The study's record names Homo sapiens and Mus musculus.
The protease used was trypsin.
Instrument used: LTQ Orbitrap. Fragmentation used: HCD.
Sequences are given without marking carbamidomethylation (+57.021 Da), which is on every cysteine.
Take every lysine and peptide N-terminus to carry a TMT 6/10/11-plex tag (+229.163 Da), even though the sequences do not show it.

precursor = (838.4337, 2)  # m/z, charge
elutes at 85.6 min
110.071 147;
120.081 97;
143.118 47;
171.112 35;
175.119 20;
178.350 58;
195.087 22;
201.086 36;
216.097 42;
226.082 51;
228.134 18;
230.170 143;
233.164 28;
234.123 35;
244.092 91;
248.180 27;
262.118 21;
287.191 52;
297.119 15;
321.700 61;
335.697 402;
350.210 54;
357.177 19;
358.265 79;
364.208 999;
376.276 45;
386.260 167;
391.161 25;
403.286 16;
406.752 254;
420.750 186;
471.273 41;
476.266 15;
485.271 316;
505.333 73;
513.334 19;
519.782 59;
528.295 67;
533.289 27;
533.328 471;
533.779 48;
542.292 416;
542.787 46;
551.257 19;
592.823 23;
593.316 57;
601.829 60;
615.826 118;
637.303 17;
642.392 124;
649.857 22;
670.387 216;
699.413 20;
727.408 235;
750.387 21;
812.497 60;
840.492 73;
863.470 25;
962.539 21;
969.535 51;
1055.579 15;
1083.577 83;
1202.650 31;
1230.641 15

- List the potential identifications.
  GVFHGIENFINEA - 0.99

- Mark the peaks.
  287.191 is b1, 386.260 is b2, 533.328 is b3, 670.387 is b4, 727.408 is b5, 840.492 is b6, 420.750 is b6^2, 969.535 is b7, 485.271 is b7^2, 1083.577 is b8, 542.292 is b8^2, 1230.641 is b9, 615.826 is b9^2, 201.086 is y2-H2O, 476.266 is b7-H2O^2, 533.289 is b8-H2O^2, 533.779 is b8-NH3^2, 358.265 is a2, 505.333 is a3, 642.392 is a4, 699.413 is a5, 812.497 is a6, 1055.579 is a8, 1202.650 is a9, 143.118 is internal GI-CO, 171.112 is internal GI, 195.087 is internal HG, 216.097 is internal EN-CO, 226.082 is internal EN-H2O, 228.134 is internal IN, 234.123 is internal NF-CO, 244.092 is internal EN, 262.118 is internal NF, 357.177 is internal IEN, 391.161 is internal ENF, 110.071 is H immonium, 120.081 is F immonium, 230.170 is tag ion